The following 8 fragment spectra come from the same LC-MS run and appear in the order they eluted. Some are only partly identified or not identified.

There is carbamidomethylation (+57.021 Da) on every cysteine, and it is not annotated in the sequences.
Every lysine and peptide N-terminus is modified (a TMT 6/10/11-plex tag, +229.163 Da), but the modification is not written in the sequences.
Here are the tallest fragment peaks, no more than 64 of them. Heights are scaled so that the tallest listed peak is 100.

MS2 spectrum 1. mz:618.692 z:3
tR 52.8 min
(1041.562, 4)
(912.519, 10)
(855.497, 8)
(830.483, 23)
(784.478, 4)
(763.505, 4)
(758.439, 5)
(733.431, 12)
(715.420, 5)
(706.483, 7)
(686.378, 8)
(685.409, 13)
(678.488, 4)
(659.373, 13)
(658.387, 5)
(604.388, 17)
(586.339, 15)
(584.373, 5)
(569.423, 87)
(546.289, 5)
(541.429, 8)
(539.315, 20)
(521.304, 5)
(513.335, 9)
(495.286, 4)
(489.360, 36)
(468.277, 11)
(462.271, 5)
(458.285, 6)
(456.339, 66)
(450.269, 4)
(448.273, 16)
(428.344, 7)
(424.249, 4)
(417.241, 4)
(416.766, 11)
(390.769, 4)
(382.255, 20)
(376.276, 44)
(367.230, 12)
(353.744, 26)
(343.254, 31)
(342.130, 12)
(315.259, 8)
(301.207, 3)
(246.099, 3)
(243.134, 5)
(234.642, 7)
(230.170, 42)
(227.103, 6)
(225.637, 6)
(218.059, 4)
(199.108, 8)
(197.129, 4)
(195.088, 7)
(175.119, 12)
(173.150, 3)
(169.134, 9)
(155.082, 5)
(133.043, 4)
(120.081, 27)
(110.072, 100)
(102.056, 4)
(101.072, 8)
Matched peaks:
* 376.276 = y_1 +K
* 489.360 = y_2 +I
* 604.388 = y_3 +D
* 733.431 = y_4 +E
* 830.483 = y_5 +P
* 546.289 = y_7(2+) +CT
* 343.254 = b_1 +L
* 456.339 = b_2 +I
* 569.423 = b_3 +I
* 706.483 = b_4 +H
* 353.744 = b_4(2+)
* 763.505 = b_5 +G
* 382.255 = b_5(2+)
* 462.271 = b_6(2+) +C
* 715.420 = y_4-H2O
* 315.259 = a_1
* 428.344 = a_2
* 541.429 = a_3
* 678.488 = a_4
* 195.088 = internal HG
* 199.108 = internal TP
* 218.059 = internal GC
* 227.103 = internal PE
* 342.130 = internal PED
* 102.056 = immonium E
* 110.072 = immonium H
* 133.043 = immonium C(cam)
* 230.170 = whole tag
Interpretation: LIIHGCTPEDIK
Chance of being right: 99%

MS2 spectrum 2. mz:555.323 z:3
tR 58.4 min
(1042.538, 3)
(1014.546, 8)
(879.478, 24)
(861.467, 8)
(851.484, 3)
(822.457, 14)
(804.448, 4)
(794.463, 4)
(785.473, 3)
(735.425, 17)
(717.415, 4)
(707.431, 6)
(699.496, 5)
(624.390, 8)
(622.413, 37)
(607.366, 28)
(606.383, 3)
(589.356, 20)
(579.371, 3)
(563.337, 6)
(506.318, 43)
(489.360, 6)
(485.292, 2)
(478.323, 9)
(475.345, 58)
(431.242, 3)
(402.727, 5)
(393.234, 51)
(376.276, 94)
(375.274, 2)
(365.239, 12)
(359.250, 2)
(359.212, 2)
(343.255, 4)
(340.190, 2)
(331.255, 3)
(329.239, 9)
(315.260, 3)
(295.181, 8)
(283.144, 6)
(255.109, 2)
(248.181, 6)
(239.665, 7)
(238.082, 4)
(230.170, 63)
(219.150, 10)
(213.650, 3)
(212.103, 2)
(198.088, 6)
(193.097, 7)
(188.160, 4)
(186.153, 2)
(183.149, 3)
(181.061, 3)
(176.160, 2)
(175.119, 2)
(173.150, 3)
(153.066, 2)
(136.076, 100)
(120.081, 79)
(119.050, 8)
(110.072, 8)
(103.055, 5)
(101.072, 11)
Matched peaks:
* 376.276 = y_1 +K
* 475.345 = y_2 +V
* 622.413 = y_3 +F
* 785.473 = y_4 +Y
* 393.234 = b_1 +Y
* 506.318 = b_2 +I
* 607.366 = b_3 +T
* 735.425 = b_4 +Q
* 822.457 = b_5 +S
* 879.478 = b_6 +G
* 1042.538 = b_7 +Y
* 359.250 = y_1-NH3
* 589.356 = b_3-H2O
* 717.415 = b_4-H2O
* 804.448 = b_5-H2O
* 861.467 = b_6-H2O
* 365.239 = a_1
* 478.323 = a_2
* 579.371 = a_3
* 707.431 = a_4
* 794.463 = a_5
* 851.484 = a_6
* 1014.546 = a_7
* 101.072 = immonium Q
* 120.081 = immonium F
* 136.076 = immonium Y
* 230.170 = whole tag
Interpretation: YITQSGYFVK
Chance of being right: 99%

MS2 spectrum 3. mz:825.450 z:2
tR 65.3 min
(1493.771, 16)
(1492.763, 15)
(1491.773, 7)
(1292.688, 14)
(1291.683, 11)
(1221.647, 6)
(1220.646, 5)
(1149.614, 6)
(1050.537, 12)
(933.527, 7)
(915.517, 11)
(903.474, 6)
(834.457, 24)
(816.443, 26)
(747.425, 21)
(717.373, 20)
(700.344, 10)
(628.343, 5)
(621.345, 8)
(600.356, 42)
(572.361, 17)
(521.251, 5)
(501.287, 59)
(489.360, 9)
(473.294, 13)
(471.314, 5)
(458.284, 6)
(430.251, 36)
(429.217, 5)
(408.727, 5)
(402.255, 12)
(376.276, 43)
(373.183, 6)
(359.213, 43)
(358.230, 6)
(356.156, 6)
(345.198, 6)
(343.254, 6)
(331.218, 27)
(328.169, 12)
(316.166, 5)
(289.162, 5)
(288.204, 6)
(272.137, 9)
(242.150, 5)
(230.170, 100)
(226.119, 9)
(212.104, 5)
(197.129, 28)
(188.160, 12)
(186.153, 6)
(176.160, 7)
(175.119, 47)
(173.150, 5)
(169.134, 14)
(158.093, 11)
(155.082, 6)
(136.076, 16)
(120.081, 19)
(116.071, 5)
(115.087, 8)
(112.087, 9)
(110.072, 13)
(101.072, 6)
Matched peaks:
* 175.119 = y_1 +R
* 289.162 = y_2 +N
* 521.251 = y_4 +MT
* 717.373 = y_6 +PV
* 816.443 = y_7 +V
* 408.727 = y_7(2+)
* 903.474 = y_8 +S
* 1050.537 = y_9 +F
* 1149.614 = y_10 +V
* 1220.646 = y_11 +A
* 1291.683 = y_12 +A
* 359.213 = b_1 +E
* 430.251 = b_2 +A
* 501.287 = b_3 +A
* 600.356 = b_4 +V
* 747.425 = b_5 +F
* 834.457 = b_6 +S
* 933.527 = b_7 +V
* 158.093 = y_1-NH3
* 272.137 = y_2-NH3
* 373.183 = y_3-NH3
* 700.344 = y_6-NH3
* 915.517 = b_7-H2O
* 331.218 = a_1
* 402.255 = a_2
* 473.294 = a_3
* 572.361 = a_4
* 169.134 = internal VP-CO
* 197.129 = internal VP
* 242.150 = internal AAV
* 328.169 = internal PVM
* 429.217 = internal PVMT
* 112.087 = immonium R-NH3
* 120.081 = immonium F
* 230.170 = whole tag
* 1221.647 = y_11 isotope
* 1292.688 = y_12 isotope
Interpretation: EAAVFSVPVMTNR
Chance of being right: 99%

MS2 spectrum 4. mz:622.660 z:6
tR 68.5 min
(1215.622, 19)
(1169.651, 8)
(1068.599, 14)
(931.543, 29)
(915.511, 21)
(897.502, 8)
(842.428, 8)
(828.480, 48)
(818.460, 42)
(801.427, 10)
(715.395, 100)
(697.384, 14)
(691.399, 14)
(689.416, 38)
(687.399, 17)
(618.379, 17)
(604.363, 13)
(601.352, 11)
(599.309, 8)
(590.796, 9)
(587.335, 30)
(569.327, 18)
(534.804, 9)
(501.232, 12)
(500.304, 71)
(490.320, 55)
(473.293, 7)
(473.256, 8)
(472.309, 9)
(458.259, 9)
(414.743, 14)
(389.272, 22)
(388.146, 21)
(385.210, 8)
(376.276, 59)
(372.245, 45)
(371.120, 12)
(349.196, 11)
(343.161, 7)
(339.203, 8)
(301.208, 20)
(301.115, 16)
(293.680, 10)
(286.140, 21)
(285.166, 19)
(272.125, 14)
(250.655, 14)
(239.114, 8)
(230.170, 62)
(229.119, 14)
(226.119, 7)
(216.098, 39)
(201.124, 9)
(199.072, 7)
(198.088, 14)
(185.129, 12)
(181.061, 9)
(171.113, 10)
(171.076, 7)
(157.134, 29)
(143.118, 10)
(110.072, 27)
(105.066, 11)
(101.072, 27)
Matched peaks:
* 376.276 = y_1 +K
* 490.320 = y_2 +N
* 618.379 = y_3 +Q
* 689.416 = y_4 +A
* 818.460 = y_5 +E
* 931.543 = y_6 +L
* 1068.599 = y_7 +H
* 534.804 = y_7(2+)
* 1169.651 = y_8 +T
* 301.208 = b_1 +A
* 372.245 = b_2 +A
* 472.309 = y_2-H2O
* 473.293 = y_2-NH3
* 601.352 = y_3-NH3
* 801.427 = y_5-NH3
* 286.140 = internal IGD
* 101.072 = immonium Q
* 110.072 = immonium H
* 230.170 = whole tag
Interpretation: AAIANLCIGDLITAIDGEDTSSMTHLEAQNK
Chance of being right: 90%

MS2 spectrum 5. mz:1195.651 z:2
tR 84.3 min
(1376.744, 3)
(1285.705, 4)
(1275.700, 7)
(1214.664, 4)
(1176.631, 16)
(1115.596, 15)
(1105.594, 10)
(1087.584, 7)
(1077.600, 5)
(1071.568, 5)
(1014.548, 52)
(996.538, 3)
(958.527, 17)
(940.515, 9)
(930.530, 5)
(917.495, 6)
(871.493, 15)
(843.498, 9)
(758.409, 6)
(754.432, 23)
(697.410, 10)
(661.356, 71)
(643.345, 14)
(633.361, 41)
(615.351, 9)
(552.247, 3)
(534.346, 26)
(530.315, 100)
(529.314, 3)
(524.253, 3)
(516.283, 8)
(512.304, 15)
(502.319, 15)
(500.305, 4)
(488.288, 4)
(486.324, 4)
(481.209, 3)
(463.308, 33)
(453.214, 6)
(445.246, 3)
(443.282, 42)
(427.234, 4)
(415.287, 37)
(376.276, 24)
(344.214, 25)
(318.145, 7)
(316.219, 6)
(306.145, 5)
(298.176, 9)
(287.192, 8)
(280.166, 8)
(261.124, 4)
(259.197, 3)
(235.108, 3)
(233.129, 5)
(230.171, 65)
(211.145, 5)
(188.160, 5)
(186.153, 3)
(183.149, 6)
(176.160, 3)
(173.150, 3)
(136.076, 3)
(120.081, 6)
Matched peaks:
* 376.276 = y_1 +K
* 463.308 = y_2 +S
* 534.346 = y_3 +A
* 697.410 = y_4 +Y
* 754.432 = y_5 +G
* 917.495 = y_6 +Y
* 1014.548 = y_7 +P
* 1115.596 = y_8 +T
* 1214.664 = y_9 +V
* 1285.705 = y_10 +A
* 287.192 = b_1 +G
* 344.214 = b_2 +G
* 443.282 = b_3 +V
* 530.315 = b_4 +S
* 661.356 = b_5 +M
* 758.409 = b_6 +P
* 871.493 = b_7 +L
* 958.527 = b_8 +S
* 1105.594 = b_9 +F
* 1176.631 = b_10 +A
* 1275.700 = b_11 +V
* 1376.744 = b_12 +T
* 996.538 = y_7-H2O
* 512.304 = b_4-H2O
* 940.515 = b_8-H2O
* 1087.584 = b_9-H2O
* 259.197 = a_1
* 316.219 = a_2
* 415.287 = a_3
* 502.319 = a_4
* 633.361 = a_5
* 843.498 = a_7
* 930.530 = a_8
* 1077.600 = a_9
* 183.149 = internal PL-CO
* 211.145 = internal PL
* 233.129 = internal PY-CO
* 235.108 = internal SF
* 261.124 = internal PY
* 280.166 = internal PLS-H2O
* 298.176 = internal PLS
* 306.145 = internal SFA
* 318.145 = internal PYG
* 445.246 = internal PLSF
* 481.209 = internal PYGY
* 516.283 = internal PLSFA
* 552.247 = internal PYGYA
* 615.351 = internal PLSFAV
* 120.081 = immonium F
* 136.076 = immonium Y
* 230.171 = whole tag
Interpretation: GGVSMPLSFAVTPYGYASK
Chance of being right: 99%

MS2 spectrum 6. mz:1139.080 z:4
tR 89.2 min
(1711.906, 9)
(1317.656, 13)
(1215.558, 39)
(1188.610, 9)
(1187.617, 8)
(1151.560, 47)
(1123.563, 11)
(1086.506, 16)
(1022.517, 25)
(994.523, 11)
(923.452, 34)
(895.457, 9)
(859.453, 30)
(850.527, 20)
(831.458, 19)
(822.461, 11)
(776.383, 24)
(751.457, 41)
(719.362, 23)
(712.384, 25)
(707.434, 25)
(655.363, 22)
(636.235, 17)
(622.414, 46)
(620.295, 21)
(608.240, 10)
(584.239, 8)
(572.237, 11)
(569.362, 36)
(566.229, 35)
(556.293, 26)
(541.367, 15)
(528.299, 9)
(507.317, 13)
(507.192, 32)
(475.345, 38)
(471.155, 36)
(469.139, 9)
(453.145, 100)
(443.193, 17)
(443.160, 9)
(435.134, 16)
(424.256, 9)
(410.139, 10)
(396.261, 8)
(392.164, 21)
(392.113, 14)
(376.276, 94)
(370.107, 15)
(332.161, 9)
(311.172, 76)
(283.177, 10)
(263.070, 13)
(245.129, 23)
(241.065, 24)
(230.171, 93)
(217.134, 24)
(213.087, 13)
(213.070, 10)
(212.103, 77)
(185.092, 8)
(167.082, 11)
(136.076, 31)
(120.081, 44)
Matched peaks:
* 376.276 = y_1 +K
* 475.345 = y_2 +V
* 622.414 = y_3 +F
* 751.457 = y_4 +E
* 850.527 = y_5 +V
* 1711.906 = y_12
* 620.295 = b_3 +M[Oxidation]NE
* 719.362 = b_4 +V
* 776.383 = b_5 +G
* 923.452 = b_6 +F
* 1086.506 = b_7 +Y
* 1215.558 = b_8 +E
* 556.293 = b_3-CH4SO
* 655.363 = b_4-CH4SO
* 712.384 = b_5-CH4SO
* 859.453 = b_6-CH4SO
* 1022.517 = b_7-CH4SO
* 1151.560 = b_8-CH4SO
* 895.457 = a_6
* 311.172 = internal PNV
* 392.113 = internal M[Oxidation]DE
* 392.164 = internal PFM[Oxidation]
* 410.139 = internal FM[Oxidation]D
* 424.256 = internal PNVI
* 507.192 = internal PFM[Oxidation]D
* 569.362 = internal PNK
* 636.235 = internal PFM[Oxidation]DE
* 120.081 = immonium F
* 136.076 = immonium Y
* 230.171 = whole tag
Interpretation: M[Oxidation]NEVGFYEPFM[Oxidation]DEPNVIPNKPYTEEELVEFVK
Chance of being right: 90%

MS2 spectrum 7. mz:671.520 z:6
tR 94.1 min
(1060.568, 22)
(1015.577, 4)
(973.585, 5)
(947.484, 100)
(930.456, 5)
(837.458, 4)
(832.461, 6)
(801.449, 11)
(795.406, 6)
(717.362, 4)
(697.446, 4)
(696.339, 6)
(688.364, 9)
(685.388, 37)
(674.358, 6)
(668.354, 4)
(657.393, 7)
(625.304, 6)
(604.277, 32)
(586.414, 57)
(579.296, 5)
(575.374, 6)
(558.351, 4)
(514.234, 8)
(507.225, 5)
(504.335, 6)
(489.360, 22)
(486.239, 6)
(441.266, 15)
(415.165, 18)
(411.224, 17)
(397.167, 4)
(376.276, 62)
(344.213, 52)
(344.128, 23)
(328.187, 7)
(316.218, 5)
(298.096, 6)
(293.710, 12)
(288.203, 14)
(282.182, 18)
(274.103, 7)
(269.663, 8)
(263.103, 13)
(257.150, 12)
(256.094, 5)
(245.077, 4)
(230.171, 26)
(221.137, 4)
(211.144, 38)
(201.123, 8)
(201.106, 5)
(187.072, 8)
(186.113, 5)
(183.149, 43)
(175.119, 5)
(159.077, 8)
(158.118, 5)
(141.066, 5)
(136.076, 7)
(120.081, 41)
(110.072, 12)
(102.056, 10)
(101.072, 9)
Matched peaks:
* 376.276 = y_1 +K
* 489.360 = y_2 +I
* 586.414 = y_3 +P
* 293.710 = y_3(2+)
* 973.585 = y_7
* 344.213 = b_1 +N
* 441.266 = b_2 +P
* 685.388 = b_4 +PF
* 832.461 = b_5 +F
* 947.484 = b_6 +D
* 1060.568 = b_7 +I
* 697.446 = y_4-NH3
* 930.456 = b_6-NH3
* 316.218 = a_1
* 657.393 = a_4
* 141.066 = internal SA-H2O
* 159.077 = internal SA
* 183.149 = internal IP-CO
* 187.072 = internal DA
* 201.123 = internal VT
* 211.144 = internal IP
* 256.094 = internal GES-H2O
* 263.103 = internal FD
* 274.103 = internal GES
* 282.182 = internal PLA
* 298.096 = internal CH
* 344.128 = internal PMD
* 397.167 = internal CHV
* 415.165 = internal APMD
* 507.225 = internal PFFD
* 514.234 = internal PMDAV
* 604.277 = internal PPFFD
* 625.304 = internal PLAPMD
* 717.362 = internal PPFFDI
* 101.072 = immonium Q
* 102.056 = immonium E
* 110.072 = immonium H
* 120.081 = immonium F
* 230.171 = whole tag
Interpretation: NPPFFDIPLAPMDAVVGESADLECHVTGTQPIK
Chance of being right: 90%

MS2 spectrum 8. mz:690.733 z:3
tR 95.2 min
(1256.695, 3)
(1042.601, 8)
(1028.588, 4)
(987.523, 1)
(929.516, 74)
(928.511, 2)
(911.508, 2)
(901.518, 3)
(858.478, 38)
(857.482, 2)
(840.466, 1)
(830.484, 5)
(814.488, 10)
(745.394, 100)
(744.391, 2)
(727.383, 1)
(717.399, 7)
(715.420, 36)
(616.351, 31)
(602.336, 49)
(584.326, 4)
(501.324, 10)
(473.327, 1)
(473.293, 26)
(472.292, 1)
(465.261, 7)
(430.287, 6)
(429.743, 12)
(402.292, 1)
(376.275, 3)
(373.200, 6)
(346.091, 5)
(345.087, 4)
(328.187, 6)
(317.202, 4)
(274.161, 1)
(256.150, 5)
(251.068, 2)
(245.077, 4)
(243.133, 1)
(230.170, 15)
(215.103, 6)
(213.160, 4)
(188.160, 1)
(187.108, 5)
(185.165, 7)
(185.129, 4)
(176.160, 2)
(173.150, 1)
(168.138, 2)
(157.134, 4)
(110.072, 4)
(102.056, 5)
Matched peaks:
* 376.275 = y_1 +K
* 465.261 = y_6(2+)
* 1042.601 = y_7 +L
* 1256.695 = y_9 +DV
* 814.488 = b_5
* 929.516 = b_6 +D
* 1028.588 = b_7 +V
* 911.508 = b_6-H2O
* 901.518 = a_6
* 328.187 = internal LDV
* 102.056 = immonium E
* 110.072 = immonium H
* 230.170 = whole tag
Interpretation: EQITLDVLVEMGHK
Chance of being right: 40%

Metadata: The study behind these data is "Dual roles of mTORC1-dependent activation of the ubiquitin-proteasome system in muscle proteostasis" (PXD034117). Derived from Mus musculus. Experimental condition: material: skeletal muscle. Protease used: trypsin. What were the spectra measured on? Q Exactive HF.